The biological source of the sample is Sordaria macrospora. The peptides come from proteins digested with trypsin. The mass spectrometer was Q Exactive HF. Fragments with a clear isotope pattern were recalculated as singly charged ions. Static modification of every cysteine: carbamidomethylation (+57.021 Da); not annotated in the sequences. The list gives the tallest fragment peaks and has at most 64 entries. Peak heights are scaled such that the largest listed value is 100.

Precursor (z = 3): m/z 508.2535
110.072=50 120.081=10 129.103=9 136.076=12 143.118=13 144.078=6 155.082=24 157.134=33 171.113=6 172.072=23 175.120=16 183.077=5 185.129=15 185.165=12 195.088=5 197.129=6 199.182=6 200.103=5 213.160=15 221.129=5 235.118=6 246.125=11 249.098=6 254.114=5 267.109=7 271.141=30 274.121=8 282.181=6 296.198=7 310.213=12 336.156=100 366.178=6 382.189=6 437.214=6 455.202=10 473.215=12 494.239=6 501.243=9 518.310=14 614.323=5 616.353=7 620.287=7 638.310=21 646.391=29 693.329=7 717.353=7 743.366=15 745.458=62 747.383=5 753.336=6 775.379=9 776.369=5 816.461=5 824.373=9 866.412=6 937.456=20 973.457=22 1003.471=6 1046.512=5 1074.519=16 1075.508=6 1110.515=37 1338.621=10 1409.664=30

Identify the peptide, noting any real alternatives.
#1 IAVEHGAQMIHPGY 99%

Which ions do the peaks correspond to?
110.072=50 [H immonium] 120.081=10 [unknown] 129.103=9 [unknown] 136.076=12 [Y immonium] 143.118=13 [unknown] 144.078=6 [unknown] 155.082=24 [unknown] 157.134=33 [a(2)] 171.113=6 [unknown] 172.072=23 [unknown] 175.120=16 [unknown] 183.077=5 [unknown] 185.129=15 [b(2)] 185.165=12 [unknown] 195.088=5 [unknown] 197.129=6 [unknown] 199.182=6 [unknown] 200.103=5 [unknown] 213.160=15 [unknown] 221.129=5 [unknown] 235.118=6 [unknown] 246.125=11 [unknown] 249.098=6 [unknown] 254.114=5 [unknown] 267.109=7 [unknown] 271.141=30 [unknown] 274.121=8 [unknown] 282.181=6 [unknown] 296.198=7 [unknown] 310.213=12 [unknown] 336.156=100 [y(3)] 366.178=6 [internal VEH] 382.189=6 [internal MIH] 437.214=6 [internal AVEH] 455.202=10 [y(4)-H2O] 473.215=12 [y(4)] 494.239=6 [unknown] 501.243=9 [unknown] 518.310=14 [unknown] 614.323=5 [unknown] 616.353=7 [unknown] 620.287=7 [y(11)^2+] 638.310=21 [unknown] 646.391=29 [unknown] 693.329=7 [unknown] 717.353=7 [unknown] 743.366=15 [unknown] 745.458=62 [unknown] 747.383=5 [unknown] 753.336=6 [unknown] 775.379=9 [unknown] 776.369=5 [unknown] 816.461=5 [unknown] 824.373=9 [unknown] 866.412=6 [unknown] 937.456=20 [b(9)] 973.457=22 [y(9)] 1003.471=6 [unknown] 1046.512=5 [unknown] 1074.519=16 [unknown] 1075.508=6 [unknown] 1110.515=37 [y(10)] 1338.621=10 [y(12)] 1409.664=30 [y(13)]

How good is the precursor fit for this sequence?
Error in ppm: -0.8 (calculated m/z 508.2539).

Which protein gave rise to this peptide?
Pyruvate carboxylase (SMACR_05967, A0A8S8ZUM7), residues 92 to 105.